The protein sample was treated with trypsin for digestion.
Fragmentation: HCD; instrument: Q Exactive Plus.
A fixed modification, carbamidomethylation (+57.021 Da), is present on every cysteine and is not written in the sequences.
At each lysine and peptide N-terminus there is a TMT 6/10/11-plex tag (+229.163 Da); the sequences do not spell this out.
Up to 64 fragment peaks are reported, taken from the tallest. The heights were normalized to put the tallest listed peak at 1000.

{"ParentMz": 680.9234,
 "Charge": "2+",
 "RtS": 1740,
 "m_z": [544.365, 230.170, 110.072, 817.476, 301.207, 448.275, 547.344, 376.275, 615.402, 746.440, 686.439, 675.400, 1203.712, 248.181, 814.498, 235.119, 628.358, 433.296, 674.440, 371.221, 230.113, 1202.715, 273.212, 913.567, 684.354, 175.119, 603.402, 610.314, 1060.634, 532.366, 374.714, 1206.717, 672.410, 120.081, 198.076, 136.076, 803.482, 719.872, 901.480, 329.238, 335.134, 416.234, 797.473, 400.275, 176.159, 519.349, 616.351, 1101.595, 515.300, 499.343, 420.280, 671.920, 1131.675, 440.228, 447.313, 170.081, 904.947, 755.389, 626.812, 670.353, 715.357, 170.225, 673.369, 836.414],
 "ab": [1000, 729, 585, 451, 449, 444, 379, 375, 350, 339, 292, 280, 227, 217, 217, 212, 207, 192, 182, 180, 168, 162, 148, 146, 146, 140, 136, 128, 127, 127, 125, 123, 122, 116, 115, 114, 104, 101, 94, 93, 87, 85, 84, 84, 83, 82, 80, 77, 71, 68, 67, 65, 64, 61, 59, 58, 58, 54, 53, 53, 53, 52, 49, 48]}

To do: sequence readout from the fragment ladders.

The 2+ precursor ion, m/z 680.9234, has neutral mass 1359.832 Da.

From a start of water plus a proton (19.018), the y ions read from the C-terminal end:
y1 376.275: +357.257 = K(+229.16)
y2 447.313: +71.038 = A
y3 544.365: +97.052 = P
y4 615.402: +71.037 = A
y5 686.439: +71.037 = A
y6 814.498: +128.059 = Q
y7 913.567: +99.069 = V
y8 1060.634: +147.067 = F
Remainder from the last y ion to MH+: 300.21 = A with the terminal +229.16

b ions read from the N-terminal end; the starting point is a proton (1.007):
b1 301.207: +300.200 = A with the terminal +229.16
b2 448.275: +147.068 = F
b3 547.344: +99.069 = V
b4 675.400: +128.056 = Q
b5 746.440: +71.040 = A
b6 817.476: +71.036 = A
Last b -> MH+ - H2O (whole peptide): 525.35 = a stretch of undetermined residues

The match is the peptide AFVQAAPAK. Its calculated mass is 1359.828 Da.

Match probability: 0.99
Assignments:
120.081  immonium F
230.170  intact tag
273.212  a1
301.207  b1
376.275  y1
420.280  a2
447.313  y2
448.275  b2
519.349  a3
544.365  y3
547.344  b3
615.402  y4
671.920  p-H2O++
672.410  p-NH3++
675.400  b4
686.439  y5
746.440  b5
797.473  y6-NH3
814.498  y6
817.476  b6
913.567  y7
1060.634  y8